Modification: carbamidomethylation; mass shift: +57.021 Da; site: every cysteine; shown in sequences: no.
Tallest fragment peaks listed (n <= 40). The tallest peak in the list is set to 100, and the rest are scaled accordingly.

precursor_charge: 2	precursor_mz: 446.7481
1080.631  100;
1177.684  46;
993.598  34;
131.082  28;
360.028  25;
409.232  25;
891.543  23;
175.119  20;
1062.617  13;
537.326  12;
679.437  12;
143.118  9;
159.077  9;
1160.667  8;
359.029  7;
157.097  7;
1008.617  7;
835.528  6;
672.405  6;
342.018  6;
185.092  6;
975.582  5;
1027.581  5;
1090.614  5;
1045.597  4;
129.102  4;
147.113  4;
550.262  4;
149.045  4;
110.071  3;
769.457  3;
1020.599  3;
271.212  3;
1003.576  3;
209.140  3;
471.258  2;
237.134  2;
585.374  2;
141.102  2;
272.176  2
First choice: HVSPEPVK
Est. probability: 0.90
Alternative assignments: none close
Molecular formula: C40H65N11O12
Theoretical neutral mass: 891.4814 Da
Precursor mass error: +0.3 ppm
Cleavages seen: 3 of 7
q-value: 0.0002
Protein match: Proliferation marker protein Ki-67 (Mki67, E9PVX6)
Position in protein: 2978-2985
Neutral mass: 891.482 Da
Stretches of unproven order: H1-V2, S3-E5, P6-V7
Peak identities: imm(H) (110.071) | y1-H2O (129.102) | y1 (147.113) | a2 (209.140) | b2 (237.134) | b5 (550.262)

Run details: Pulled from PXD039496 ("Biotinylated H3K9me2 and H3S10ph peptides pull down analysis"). The biological material was derived from Mus musculus. Mouse spermatogonial stem cells were differentiated in vitro for 48 h by co-culture with testicular somatic cells, and lysates were used for pull-down with biotinylated histone H3 peptides. Unmodified H3, H3K9me2 and H3S10ph peptide baits (three replicates each) were compared to identify modification-specific binding proteins. Sample details: strain: EGFP-SSC cell line; material: spermatogonial stem cell lysate; treatment: H3S10ph peptide bait; time: 48 h differentiation co-culture; extract: biotin-streptavidin peptide pull-down, on-bead digest. The proteins were cleaved with trypsin. The spectra were recorded on Orbitrap Fusion Lumos. Peaks come from MaxQuant's processed lists, in which most multiply charged fragments are given as 1+.